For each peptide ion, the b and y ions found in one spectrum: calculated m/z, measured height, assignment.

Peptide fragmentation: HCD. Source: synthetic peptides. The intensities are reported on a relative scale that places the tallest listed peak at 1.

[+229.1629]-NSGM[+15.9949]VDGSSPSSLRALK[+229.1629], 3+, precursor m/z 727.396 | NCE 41
    344.213, int 0.62 = b(1)+
    358.753, int 0.03 = y(4)++
    376.276, int 0.76 = y(1)+
    415.295, int 0.09 = y(5)++
    431.245, int 0.26 = b(2)+
    458.811, int 0.12 = y(6)++
    488.267, int 0.38 = b(3)+
    489.360, int 0.35 = y(2)+
    502.327, int 0.03 = y(7)++
    550.853, int 0.41 = y(8)++
    560.397, int 0.56 = y(3)+
    594.369, int 0.21 = y(9)++
    635.302, int 0.15 = b(4)+
    637.885, int 0.06 = y(10)++
    666.396, int 1.00 = y(11)++
    723.909, int 0.06 = y(12)++
    773.444, int 0.15 = y(13)++
    849.397, int 0.06 = b(6)+
    1100.699, int 0.09 = y(8)+
    1187.731, int 0.03 = y(9)+
    1331.784, int 0.09 = y(11)+

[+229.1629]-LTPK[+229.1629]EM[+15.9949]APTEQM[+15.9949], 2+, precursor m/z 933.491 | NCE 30
    166.053, int 0.11 = y(1)+
    294.112, int 0.18 = y(2)+
    343.254, int 0.61 = b(1)+
    444.302, int 0.74 = b(2)+
    587.849, int 0.12 = b(6)++
    621.255, int 0.56 = y(5)+
    623.367, int 0.45 = b(7)++
    671.894, int 0.06 = b(8)++
    692.292, int 0.13 = y(6)+
    722.418, int 0.29 = b(9)++
    786.939, int 0.83 = b(10)++
    850.968, int 1.00 = b(11)++
    898.613, int 0.11 = b(4)+
    1027.655, int 0.20 = b(5)+
    1174.691, int 0.13 = b(6)+
    1245.728, int 0.29 = b(7)+
    1422.681, int 0.13 = y(10)+
    1523.728, int 0.09 = y(11)+

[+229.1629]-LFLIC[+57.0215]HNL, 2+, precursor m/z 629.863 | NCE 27
    132.102, int 0.01 = y(1)+
    246.145, int 0.09 = y(2)+
    343.254, int 0.05 = b(1)+
    383.204, int 0.20 = y(3)+
    490.323, int 0.04 = b(2)+
    507.294, int 0.38 = b(6)++
    543.234, int 0.13 = y(4)+
    564.315, int 1.00 = b(7)++
    603.407, int 0.11 = b(3)+
    656.318, int 0.02 = y(5)+
    716.491, int 0.25 = b(4)+
    769.403, int 0.01 = y(6)+
    876.521, int 0.40 = b(5)+
    916.471, int 0.02 = y(7)+
    1013.580, int 0.09 = b(6)+

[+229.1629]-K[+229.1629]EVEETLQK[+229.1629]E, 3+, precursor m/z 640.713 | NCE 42
    148.060, int 0.05 = y(1)+
    294.218, int 0.17 = b(1)++
    358.739, int 1.00 = b(2)++
    408.273, int 0.27 = b(3)++
    472.794, int 0.52 = b(4)++
    505.318, int 0.39 = y(2)+
    537.316, int 0.59 = b(5)++
    587.428, int 0.16 = b(1)+
    587.840, int 0.37 = b(6)++
    633.377, int 0.27 = y(3)+
    644.382, int 0.09 = b(7)++
    708.411, int 0.06 = b(8)++
    716.471, int 0.15 = b(2)+
    746.461, int 0.17 = y(4)+
    815.539, int 0.07 = b(3)+
    847.509, int 0.13 = y(5)+
    944.582, int 0.09 = b(4)+
    976.551, int 0.09 = y(6)+
    1073.624, int 0.13 = b(5)+
    1105.594, int 0.06 = y(7)+
    1174.672, int 0.07 = b(6)+
    1204.662, int 0.02 = y(8)+
    1287.756, int 0.02 = b(7)+
    1333.705, int 0.04 = y(9)+
    1415.815, int 0.02 = b(8)+

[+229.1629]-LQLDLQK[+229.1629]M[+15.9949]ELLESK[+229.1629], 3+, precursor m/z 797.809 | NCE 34
    343.254, int 0.60 = b(1)+
    376.276, int 0.40 = y(1)+
    463.308, int 0.60 = y(2)+
    471.313, int 0.40 = b(2)+
    592.350, int 0.40 = y(3)+
    649.416, int 0.60 = b(7)++
    699.424, int 1.00 = b(4)+
    705.434, int 0.40 = y(4)+
    787.455, int 0.40 = b(9)++
    812.508, int 0.40 = b(5)+
    818.518, int 0.40 = y(5)+
    843.997, int 0.20 = b(10)++
    847.002, int 0.40 = y(10)++

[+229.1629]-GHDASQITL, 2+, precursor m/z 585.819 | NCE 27
    233.150, int 0.25 = y(2)+
    305.661, int 0.04 = b(4)++
    346.234, int 0.04 = y(3)+
    349.177, int 0.04 = b(5)++
    413.206, int 1.00 = b(6)++
    424.251, int 0.02 = b(2)+
    469.748, int 0.67 = b(7)++
    520.272, int 0.44 = b(8)++
    539.278, int 0.04 = b(3)+
    610.315, int 0.08 = b(4)+
    697.347, int 0.08 = b(5)+
    825.405, int 0.29 = b(6)+
    938.489, int 0.18 = b(7)+